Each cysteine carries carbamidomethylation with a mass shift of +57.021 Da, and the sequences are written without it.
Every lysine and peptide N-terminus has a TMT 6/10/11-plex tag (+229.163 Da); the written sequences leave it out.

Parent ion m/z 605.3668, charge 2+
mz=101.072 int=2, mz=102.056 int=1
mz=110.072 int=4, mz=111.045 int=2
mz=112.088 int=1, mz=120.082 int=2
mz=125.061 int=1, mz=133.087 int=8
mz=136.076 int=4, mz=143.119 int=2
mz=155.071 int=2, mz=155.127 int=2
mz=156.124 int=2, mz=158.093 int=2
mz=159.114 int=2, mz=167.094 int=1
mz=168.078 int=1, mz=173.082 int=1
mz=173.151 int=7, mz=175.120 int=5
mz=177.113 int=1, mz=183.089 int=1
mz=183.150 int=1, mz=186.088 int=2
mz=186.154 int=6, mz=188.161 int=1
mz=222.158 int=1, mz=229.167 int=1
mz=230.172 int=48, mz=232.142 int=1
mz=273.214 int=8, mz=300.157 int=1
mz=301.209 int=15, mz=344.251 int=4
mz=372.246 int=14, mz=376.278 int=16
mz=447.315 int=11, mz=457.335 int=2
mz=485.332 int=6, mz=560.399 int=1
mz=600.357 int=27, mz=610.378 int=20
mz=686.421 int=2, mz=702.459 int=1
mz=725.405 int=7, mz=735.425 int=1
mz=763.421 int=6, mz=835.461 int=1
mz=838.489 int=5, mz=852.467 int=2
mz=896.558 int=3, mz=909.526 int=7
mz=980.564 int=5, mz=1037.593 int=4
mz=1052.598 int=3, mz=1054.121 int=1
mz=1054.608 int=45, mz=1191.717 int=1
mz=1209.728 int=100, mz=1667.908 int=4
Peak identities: {"precursor": 1209.73, "tag ion": 230.17, "b4": 600.36, "y3": 610.38, "y1": 376.28, "b1": 301.21, "b2": 372.25, "y2": 447.32, "a1": 273.21, "y4": 725.41, "y6": 909.53, "b5": 763.42, "b3": 485.33, "y5": 838.49, "imm Y": 136.08, "a2": 344.25, "a3": 457.34, "a5": 735.43, "internal-ALD": 300.16}
Match: AALDYAK, 0.99
Calculated mass: 1208.7171 Da
Matched intensity: 68%
Backbone bonds with an ion: 6 of 6
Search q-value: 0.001
Observed mass: 1208.719 Da
Order taken from the database: none

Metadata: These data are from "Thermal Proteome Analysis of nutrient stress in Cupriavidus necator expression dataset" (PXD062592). The biological source of the sample is Cupriavidus necator H16. Sample conditions: strain: H16; material: cells. Enzyme: trypsin. Spectra were acquired on Q Exactive. Charge deconvolution was applied to those fragments whose charge was readable.